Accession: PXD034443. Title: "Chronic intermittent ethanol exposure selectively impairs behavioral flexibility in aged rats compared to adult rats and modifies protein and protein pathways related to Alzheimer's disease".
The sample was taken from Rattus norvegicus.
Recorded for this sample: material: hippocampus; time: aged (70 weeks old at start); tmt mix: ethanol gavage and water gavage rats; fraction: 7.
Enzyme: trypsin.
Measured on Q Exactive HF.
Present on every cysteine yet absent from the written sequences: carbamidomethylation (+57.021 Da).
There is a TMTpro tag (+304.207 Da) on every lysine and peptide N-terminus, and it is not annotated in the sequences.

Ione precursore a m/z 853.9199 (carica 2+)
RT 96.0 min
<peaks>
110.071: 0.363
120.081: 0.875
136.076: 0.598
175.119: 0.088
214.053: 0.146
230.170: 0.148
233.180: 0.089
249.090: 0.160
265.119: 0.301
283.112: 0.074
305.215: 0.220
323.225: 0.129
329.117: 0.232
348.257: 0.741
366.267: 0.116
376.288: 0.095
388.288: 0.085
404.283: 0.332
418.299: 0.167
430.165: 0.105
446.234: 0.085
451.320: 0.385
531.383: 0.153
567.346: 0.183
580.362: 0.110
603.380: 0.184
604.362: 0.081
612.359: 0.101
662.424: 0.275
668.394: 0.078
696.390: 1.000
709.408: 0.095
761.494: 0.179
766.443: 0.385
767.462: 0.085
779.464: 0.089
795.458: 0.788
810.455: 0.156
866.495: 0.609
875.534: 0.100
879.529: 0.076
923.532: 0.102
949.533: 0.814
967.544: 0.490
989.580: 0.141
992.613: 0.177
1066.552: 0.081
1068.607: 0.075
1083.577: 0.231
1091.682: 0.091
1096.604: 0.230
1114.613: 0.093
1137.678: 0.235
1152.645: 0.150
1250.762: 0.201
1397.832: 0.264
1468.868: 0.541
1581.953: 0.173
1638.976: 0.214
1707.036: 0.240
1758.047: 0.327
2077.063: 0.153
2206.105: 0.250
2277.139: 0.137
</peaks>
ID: VYEVATFYTM[+15.9949]Y (prob. 0.99)
Modifications: oxidation on M10
Elemental formula: C75[13C]7H116N12[15N]2O23S
Monoisotopic mass: 1705.8234 Da
Precursor mass error: +1.1 ppm
Backbone bonds with an ion: 9 of 10
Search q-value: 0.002
Source protein: NADH dehydrogenase [ubiquinone] flavoprotein 2, mitochondrial (Ndufv2, P19234)
Taxon: Rattus norvegicus
Observed mass: 1705.825 Da
Cleavage: one end was not made by the enzyme
Stretches of unproven order: M10-Y11
Peak annotations: 696.390 is b3, 120.081 is immonium F, 949.533 is b6-H2O, 795.458 is b4, 866.495 is b5, 136.076 is immonium Y, 967.544 is b6, 404.283 is b1, 265.119 is y2-CH4SO, 329.117 is y2, 1096.604 is b7-H2O, 305.215 is whole tag, 567.346 is b2, 249.090 is int(TM[+15.9949]), 430.165 is y3, 376.288 is a1, 1114.613 is b7, 767.462 is a4, 668.394 is a3